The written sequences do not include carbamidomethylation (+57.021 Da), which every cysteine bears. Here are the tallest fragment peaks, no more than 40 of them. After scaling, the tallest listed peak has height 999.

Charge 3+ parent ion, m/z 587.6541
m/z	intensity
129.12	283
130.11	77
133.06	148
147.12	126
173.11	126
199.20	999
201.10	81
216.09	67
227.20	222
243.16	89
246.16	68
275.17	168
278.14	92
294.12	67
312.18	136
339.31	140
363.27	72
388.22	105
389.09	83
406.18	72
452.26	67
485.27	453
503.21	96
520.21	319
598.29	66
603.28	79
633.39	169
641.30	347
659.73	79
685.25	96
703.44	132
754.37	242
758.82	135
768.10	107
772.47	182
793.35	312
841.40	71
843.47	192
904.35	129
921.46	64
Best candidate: LIESLSDCASSLPIKK (prob. 99%)
Modifications: only the fixed ones
Molecular formula: C76H133N19O26S
Precursor error: +0.8 ppm
Share of listed intensity explained: 51%
Bond coverage: 11 of 15
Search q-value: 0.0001
Peak labels: 147.12 y1 | 199.20 a2 | 227.20 b2 | 243.16 y4(2+) | 275.17 y2 | 388.22 y3 | 485.27 y4 | 598.29 y5 | 603.28 y11(2+) | 659.73 y12(2+) | 703.44 y13(2+) | 754.37 y7-18 | 758.82 y14-18(2+) | 768.10 y14(2+) | 772.47 y7 | 843.47 y8

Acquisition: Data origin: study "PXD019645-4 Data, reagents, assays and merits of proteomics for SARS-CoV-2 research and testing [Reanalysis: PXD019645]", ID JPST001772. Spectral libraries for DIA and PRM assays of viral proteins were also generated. The digestion used trypsin. The instrument was Orbitrap Fusion Lumos. Fragment tolerance: 0.5 m/z.